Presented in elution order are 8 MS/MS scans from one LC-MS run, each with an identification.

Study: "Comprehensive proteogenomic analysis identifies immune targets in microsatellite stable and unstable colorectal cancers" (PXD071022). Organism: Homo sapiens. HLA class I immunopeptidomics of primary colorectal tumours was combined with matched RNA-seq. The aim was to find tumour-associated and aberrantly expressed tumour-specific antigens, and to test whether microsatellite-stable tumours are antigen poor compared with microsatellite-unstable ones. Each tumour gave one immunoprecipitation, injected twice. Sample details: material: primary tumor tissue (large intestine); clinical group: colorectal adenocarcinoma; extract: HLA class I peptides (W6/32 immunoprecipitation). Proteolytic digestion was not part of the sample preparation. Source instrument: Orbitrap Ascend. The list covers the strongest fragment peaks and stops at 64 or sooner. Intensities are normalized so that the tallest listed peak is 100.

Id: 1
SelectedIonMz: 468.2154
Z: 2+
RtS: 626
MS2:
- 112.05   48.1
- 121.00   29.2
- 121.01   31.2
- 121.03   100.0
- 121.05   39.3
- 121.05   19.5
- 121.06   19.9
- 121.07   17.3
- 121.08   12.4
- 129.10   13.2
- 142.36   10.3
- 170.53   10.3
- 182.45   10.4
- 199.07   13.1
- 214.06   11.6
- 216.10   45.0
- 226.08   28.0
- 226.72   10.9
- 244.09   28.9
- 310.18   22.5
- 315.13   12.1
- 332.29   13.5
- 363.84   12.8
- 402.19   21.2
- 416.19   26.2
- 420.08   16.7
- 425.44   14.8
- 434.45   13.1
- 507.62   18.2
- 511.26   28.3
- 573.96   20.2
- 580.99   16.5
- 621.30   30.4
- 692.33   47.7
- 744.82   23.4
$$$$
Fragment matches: 692.33: y6 | 216.10: a2 | 621.30: y5 | 244.09: b2 | 226.08: b2-H2O | 310.18: y2 | 402.19: y7-H2O 2+ | 315.13: b3
Possible identities: {"NEASSHKY": "85%"}
Intensity explained: 28%
Cleavages seen: 3 of 7
Order taken from the database: N1-E2, S4-H6, K7-Y8

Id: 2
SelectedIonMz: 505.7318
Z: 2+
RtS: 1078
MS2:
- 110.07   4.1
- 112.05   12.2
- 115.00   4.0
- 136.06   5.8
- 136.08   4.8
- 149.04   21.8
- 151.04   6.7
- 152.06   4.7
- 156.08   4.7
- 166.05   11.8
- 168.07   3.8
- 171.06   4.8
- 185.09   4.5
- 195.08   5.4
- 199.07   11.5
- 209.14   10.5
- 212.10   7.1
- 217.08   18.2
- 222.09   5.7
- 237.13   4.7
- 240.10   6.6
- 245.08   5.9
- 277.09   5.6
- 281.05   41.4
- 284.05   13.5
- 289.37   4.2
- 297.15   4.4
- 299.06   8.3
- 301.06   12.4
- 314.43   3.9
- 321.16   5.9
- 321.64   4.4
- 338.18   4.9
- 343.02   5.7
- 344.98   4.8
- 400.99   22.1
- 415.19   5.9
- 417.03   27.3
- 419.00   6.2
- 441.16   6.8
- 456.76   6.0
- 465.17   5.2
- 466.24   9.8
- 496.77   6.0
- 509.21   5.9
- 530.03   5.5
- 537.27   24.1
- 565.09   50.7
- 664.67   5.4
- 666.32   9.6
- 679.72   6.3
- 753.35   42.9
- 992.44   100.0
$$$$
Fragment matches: 753.35: y6 | 537.27: y4 | 466.24: y3 | 666.32: y5 | 240.10: b2-H2O | 321.16: y2-NH3 | 415.19: b7 2+ | 338.18: y2 | 136.08: imm Y
Possible identities: {"QESEAQRY": "99%"}
Intensity explained: 18%
Cleavages seen: 6 of 7
Order taken from the database: Q1-E2

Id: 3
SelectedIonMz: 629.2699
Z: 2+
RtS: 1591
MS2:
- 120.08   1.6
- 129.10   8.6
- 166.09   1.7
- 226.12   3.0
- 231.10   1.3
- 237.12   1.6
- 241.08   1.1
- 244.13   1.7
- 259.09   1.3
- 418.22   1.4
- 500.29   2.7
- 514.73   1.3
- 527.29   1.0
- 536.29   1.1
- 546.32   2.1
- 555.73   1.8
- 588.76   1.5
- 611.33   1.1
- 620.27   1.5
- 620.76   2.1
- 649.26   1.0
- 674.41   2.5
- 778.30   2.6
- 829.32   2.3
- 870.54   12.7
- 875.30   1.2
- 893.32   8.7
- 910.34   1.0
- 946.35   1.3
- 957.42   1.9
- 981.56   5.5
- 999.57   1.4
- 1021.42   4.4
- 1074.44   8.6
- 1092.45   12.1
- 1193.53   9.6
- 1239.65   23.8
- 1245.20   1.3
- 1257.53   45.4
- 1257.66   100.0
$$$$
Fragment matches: 1257.53: p | 1092.45: b9 | 893.32: b7 | 1074.44: b9-H2O | 1021.42: b8 | 778.30: b6 | 829.32: b7-CH4SO | 620.76: p-NH3 2+ | 957.42: b8-CH4SO | 166.09: y1 | 237.12: y2 | 120.08: imm F | 620.27: p-H2O 2+ | 875.30: b7-H2O | 649.26: b5
Possible identities: {"KEM[Oxidation]DEEDKAF": "99%"}
Intensity explained: 34%
Cleavages seen: 5 of 9
Order taken from the database: K1-E5
Probable second peptide in the scan: EEEPVKKRGW/2 at m/z 629.33, with 259.09: b2 | 418.22: y3 | 546.32: y4 | 674.41: y5 | 870.54: y7 | 999.57: y8

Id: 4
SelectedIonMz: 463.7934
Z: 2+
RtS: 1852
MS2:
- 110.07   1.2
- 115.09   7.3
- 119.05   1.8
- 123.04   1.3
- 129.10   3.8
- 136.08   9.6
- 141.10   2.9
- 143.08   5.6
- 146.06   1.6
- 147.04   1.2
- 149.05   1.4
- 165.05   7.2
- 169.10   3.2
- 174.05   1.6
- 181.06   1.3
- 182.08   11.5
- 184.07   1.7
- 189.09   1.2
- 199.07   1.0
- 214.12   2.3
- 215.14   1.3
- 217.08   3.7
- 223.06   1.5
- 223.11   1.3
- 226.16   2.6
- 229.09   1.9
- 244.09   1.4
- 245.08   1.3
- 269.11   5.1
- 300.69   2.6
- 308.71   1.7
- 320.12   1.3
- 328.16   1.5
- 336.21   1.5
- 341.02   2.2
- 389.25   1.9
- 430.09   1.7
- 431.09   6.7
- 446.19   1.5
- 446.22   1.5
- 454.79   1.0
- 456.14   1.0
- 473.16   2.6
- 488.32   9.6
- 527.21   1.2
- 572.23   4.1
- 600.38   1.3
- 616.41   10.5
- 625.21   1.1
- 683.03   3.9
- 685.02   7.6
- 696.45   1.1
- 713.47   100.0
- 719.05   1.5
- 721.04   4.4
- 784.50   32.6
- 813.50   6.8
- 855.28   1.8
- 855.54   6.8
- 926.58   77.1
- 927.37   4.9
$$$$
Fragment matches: 713.47: y6 | 926.58: p | 784.50: y7 | 616.41: y5 | 488.32: y4 | 115.09: a2 | 855.54: y8 | 143.08: b2 | 169.10: internal AP | 141.10: internal AP-CO | 226.16: internal PK | 214.12: b3 | 389.25: y3 | 308.71: y5 2+ | 215.14: y2-H2O | 696.45: y6-NH3 | 454.79: p-H2O 2+
Possible identities: {"AAAPKVRTL": "99%"}
Intensity explained: 68%
Cleavages seen: 6 of 8
Order taken from the database: R7-L9

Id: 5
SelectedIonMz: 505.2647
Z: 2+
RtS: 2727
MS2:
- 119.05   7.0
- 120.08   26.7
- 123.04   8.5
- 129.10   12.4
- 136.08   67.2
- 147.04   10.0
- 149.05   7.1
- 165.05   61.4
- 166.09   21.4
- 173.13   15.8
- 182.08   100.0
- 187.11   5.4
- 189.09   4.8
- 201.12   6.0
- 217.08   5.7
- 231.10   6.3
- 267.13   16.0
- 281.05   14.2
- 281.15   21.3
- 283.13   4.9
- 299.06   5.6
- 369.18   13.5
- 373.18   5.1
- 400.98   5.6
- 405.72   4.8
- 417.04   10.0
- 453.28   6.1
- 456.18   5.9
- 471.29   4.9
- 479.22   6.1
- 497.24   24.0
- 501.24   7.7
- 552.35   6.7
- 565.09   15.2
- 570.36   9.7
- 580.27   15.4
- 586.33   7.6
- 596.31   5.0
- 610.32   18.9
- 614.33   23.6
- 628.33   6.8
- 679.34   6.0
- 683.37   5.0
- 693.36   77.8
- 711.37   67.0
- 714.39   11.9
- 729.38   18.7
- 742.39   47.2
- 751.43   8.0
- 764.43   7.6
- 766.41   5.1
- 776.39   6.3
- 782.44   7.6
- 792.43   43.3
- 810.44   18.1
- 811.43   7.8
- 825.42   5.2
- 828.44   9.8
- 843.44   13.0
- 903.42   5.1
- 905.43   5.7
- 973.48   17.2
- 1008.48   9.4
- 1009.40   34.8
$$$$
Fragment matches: 182.08: y1 | 136.08: imm Y | 711.37: b6-H2O | 497.24: b4-H2O | 281.15: y2 | 610.32: b5-H2O | 729.38: b6 | 810.44: b7-H2O | 369.18: b3-H2O | 828.44: b7 | 751.43: y6 | 628.33: b5 | 231.10: a2 | 471.29: internal KQLT | 405.72: b7-H2O 2+
Possible identities: {"EEKQLTVY": "98%"}
Intensity explained: 36%
Cleavages seen: 4 of 7
Order taken from the database: K3-L5
Probable second peptide in the scan: SERQLQTF/2 at m/z 504.76, with 166.09: y1 | 217.08: b2 | 267.13: y2 | 373.18: b3 | 501.24: b4 | 614.33: b5 | 742.39: b6 | 843.44: b7

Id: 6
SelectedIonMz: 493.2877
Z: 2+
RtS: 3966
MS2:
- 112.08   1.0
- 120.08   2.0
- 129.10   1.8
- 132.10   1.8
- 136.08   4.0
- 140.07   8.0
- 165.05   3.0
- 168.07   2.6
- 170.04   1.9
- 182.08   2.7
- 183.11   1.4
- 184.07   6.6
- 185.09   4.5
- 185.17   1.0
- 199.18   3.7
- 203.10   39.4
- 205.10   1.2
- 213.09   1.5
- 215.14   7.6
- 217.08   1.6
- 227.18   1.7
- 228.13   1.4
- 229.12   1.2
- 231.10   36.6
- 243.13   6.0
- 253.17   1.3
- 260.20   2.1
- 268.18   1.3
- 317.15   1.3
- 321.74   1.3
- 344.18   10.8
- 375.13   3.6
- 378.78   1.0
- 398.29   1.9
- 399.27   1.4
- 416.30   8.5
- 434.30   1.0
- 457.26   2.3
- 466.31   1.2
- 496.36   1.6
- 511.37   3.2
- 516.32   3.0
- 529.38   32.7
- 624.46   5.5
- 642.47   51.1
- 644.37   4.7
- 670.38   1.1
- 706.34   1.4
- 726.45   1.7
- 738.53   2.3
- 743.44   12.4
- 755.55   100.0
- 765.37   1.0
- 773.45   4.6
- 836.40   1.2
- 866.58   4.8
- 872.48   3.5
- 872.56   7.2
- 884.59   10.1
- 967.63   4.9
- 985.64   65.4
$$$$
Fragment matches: 743.44: y6 | 215.14: a2 | 243.13: b2 | 644.37: y5 | 516.32: y4 | 132.10: y1
Possible identities: {"IEVQVREL": "90%"}
Intensity explained: 7%
Cleavages seen: 4 of 7
Order taken from the database: I1-E2, V5-E7
Probable second peptide in the scan: TELLIRKL/2 at m/z 493.32, with 231.10: b2 | 260.20: y2 | 344.18: b3 | 416.30: y3 | 457.26: b4 | 529.38: y4 | 642.47: y5 | 726.45: b6 | 755.55: y6 | 884.59: y7

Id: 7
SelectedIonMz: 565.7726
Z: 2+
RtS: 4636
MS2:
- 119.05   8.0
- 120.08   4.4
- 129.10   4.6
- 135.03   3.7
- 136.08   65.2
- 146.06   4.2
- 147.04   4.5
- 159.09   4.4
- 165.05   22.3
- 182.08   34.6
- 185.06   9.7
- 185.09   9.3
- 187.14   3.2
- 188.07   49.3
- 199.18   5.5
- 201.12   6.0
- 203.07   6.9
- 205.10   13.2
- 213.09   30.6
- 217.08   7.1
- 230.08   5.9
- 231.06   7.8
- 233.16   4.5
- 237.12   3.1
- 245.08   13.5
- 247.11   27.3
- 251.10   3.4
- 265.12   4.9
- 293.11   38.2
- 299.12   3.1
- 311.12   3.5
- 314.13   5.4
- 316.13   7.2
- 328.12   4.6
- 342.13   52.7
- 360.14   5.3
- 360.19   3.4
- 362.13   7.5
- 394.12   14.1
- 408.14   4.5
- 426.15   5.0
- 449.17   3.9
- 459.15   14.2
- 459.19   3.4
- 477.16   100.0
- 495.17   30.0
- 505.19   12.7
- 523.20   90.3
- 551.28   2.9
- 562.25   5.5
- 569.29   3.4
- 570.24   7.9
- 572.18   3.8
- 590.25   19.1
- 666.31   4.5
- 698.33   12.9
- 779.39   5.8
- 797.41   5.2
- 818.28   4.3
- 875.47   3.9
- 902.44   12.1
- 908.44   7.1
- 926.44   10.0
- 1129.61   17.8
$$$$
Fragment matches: 205.10: y1 | 926.44: b8 | 316.13: y2-H2O | 908.44: b8-H2O | 201.12: a2 | 779.39: b7-H2O | 562.25: y4 | 797.41: b7 | 666.31: b6-H2O | 159.09: imm W | 569.29: b5 | 551.28: b5-H2O
Possible identities: {"EVKPDDLEW": "90%"}
Intensity explained: 8%
Cleavages seen: 3 of 8
Order taken from the database: E1-D5, D6-L7

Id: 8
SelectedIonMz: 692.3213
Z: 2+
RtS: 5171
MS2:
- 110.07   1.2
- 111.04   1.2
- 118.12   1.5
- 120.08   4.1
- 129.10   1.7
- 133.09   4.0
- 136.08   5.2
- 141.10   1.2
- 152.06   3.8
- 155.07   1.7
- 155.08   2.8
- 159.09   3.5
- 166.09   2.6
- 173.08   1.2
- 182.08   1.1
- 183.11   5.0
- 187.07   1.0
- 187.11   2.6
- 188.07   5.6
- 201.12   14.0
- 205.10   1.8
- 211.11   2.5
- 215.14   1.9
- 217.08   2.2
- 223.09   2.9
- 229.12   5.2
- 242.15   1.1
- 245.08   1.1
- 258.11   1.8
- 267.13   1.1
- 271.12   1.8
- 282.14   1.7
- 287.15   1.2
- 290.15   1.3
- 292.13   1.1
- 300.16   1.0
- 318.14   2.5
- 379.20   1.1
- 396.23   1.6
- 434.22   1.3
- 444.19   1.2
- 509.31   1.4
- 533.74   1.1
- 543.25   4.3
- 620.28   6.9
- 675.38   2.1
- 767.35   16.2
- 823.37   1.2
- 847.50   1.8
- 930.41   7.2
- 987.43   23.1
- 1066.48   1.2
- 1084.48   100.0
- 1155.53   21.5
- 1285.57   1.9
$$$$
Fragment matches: 1084.48: y9 | 987.43: y8 | 1155.53: y10 | 767.35: y6 | 201.12: a2 | 930.41: y7 | 620.28: y5 | 136.08: imm Y | 229.12: b2 | 120.08: imm F | 159.09: imm W | 155.08: internal PG | 318.14: internal PGY | 211.11: b2-H2O | 205.10: y1 | 282.14: b3-H2O | 1066.48: y9-H2O | 533.74: y9-H2O 2+ | 300.16: b3
Possible identities: {"EVAPGYFSRDGW": "99%"}
Intensity explained: 76%
Cleavages seen: 7 of 11
Order taken from the database: E1-V2, S8-G11